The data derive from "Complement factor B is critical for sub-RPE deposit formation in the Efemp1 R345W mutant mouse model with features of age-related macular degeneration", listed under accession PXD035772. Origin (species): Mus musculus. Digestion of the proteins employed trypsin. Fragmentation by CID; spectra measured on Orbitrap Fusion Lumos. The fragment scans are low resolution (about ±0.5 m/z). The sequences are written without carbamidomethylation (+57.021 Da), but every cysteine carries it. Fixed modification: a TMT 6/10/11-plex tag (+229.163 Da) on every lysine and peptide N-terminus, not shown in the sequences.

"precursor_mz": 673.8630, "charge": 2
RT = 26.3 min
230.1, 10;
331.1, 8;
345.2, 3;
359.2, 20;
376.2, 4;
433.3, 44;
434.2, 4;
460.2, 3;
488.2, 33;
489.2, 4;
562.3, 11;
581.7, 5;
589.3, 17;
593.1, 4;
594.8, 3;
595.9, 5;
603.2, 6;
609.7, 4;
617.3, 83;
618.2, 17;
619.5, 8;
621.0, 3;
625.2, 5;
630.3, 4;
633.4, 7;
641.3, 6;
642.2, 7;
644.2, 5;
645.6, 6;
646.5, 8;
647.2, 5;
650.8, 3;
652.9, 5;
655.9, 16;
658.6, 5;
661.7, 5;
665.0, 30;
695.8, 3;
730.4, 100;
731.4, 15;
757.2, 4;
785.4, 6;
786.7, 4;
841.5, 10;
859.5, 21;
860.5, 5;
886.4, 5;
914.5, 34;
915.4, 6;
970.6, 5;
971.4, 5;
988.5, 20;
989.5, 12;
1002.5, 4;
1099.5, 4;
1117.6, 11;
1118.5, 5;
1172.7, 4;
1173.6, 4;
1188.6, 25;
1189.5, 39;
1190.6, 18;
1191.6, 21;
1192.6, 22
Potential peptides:
1. EEEPAEGK (confidence 99%)
PTMs: only the fixed ones | Chemical formula: C52[13C]8H97N11[15N]2O21 | Calculated mass: 1345.7131 Da | Precursor mass error: -1.2 ppm | Bonds covered: 7 of 7 | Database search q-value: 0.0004 | Observed mass: 1345.711 Da
Assigned peaks: 331.1 = a1; 359.2 = b1; 376.2 = y1; 433.3 = y2; 434.2 = y2+i; 460.2 = a2; 488.2 = b2; 489.2 = b2+i; 562.3 = y3; 589.3 = a3; 617.3 = b3; 618.2 = b3+i; 633.4 = y4; 665.0 = parent-H2O^2; 730.4 = y5; 731.4 = y5+i; 785.4 = b5; 841.5 = y6-H2O; 859.5 = y6; 860.5 = y6+i; 886.4 = a6; 914.5 = b6; 915.4 = b6+i; 970.6 = y7-H2O; 988.5 = y7; 989.5 = y7+i